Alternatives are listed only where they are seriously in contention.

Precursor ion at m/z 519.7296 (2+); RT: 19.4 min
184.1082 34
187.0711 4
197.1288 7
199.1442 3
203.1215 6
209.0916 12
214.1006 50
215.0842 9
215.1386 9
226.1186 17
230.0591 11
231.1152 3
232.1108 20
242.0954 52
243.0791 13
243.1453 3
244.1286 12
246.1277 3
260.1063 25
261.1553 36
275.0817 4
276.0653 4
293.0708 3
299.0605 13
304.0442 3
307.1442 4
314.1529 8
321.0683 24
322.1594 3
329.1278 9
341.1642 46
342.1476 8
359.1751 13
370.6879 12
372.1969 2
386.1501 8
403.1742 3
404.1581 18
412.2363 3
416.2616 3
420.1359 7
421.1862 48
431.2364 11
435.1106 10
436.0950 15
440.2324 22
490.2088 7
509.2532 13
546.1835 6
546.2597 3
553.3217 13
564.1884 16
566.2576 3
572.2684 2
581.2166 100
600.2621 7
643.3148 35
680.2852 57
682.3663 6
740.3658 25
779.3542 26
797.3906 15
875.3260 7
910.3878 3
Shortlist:
* QMVVC[Carbamidomethyl]C[Carbamidomethyl]NK: 99%
Mods: carbamidomethylation on C5 and carbamidomethylation on C6 | Formula: C40H71N13O13S3 | Intensity explained: 61% | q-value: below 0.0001 | Stretches of unproven order: N7-K8
Ion assignments: {"199.1442": "internal VV", "203.1215": "internal MV-CO", "231.1152": "internal MV", "232.1108": "a2", "242.0954": "b2-H2O", "243.0791": "b2-NH3", "243.1453": "y2-H2O", "244.1286": "y2-NH3", "260.1063": "b2", "261.1553": "y2", "275.0817": "internal C[Carbamidomethyl]N", "321.0683": "internal C[Carbamidomethyl]C[Carbamidomethyl]", "341.1642": "b3-H2O", "342.1476": "b3-NH3", "359.1751": "b3", "403.1742": "y3-H2O", "404.1581": "y3-NH3", "420.1359": "internal VC[Carbamidomethyl]C[Carbamidomethyl]", "421.1862": "y3", "435.1106": "internal C[Carbamidomethyl]C[Carbamidomethyl]N", "440.2324": "b4-H2O", "564.1884": "y4-NH3", "581.2166": "y4", "600.2621": "b5-H2O", "680.2852": "y5", "779.3542": "y6", "875.3260": "b7-NH3", "910.3878": "y7"}

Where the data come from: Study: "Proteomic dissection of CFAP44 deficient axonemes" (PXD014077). Sample organism: Leishmania mexicana MHOM/GT/2001/U1103. The study asks how loss of the axonemal protein CFAP44 changes the protein composition of the Leishmania mexicana flagellar axoneme. Flagellar skeletons were purified from CFAP44 knockout promastigotes and the parental Cas9 T7 line and compared by label-free quantitative proteomics. Conditions of this sample: strain: MHOM/GT/2001/U1103 Cas9 T7; material: flagellar skeletons (axonemes) of promastigotes; genotype: parental (Cas9 T7); extract: detergent- and salt-insoluble flagellar skeleton fraction. The proteins were cleaved with trypsin. Which instrument and fragmentation? Q Exactive and HCD.